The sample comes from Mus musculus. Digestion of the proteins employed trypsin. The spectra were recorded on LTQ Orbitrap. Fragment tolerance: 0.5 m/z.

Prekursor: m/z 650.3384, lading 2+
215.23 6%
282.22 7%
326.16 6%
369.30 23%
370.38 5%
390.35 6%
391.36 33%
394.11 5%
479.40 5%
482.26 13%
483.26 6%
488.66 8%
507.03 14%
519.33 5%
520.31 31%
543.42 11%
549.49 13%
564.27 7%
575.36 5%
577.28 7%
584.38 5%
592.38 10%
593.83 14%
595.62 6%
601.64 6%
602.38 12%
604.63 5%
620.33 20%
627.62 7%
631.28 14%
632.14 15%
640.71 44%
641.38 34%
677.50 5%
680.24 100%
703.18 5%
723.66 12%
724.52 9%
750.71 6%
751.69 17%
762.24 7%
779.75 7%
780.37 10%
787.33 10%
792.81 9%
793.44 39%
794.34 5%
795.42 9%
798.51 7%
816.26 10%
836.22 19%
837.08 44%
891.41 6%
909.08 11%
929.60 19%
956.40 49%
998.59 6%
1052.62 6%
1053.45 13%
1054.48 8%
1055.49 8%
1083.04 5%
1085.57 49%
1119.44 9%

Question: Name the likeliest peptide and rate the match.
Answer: ITEYLC(+57.02)EPLR(+6.02) (confident)

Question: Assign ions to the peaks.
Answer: 215.23 = b2 | 326.16 = b3-H2O | 391.36 = y3 | 507.03 = b4 | 520.31 = y4 | 543.42 = y8++ | 593.83 = y9++ | 602.38 = b5-H2O | 620.33 = b5 | 641.38 = p-H2O++ | 680.24 = y5 | 762.24 = b6-H2O | 780.37 = b6 | 793.44 = y6 | 794.34 = y6 isotope | 891.41 = b7-H2O | 956.40 = y7 | 1085.57 = y8 | 1119.44 = b9

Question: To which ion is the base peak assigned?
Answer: m/z: 680.24 | Ion: y5 | Description: the last 5 residues (CEPLR), charge 1+

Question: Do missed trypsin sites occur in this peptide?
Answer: No missed cleavages.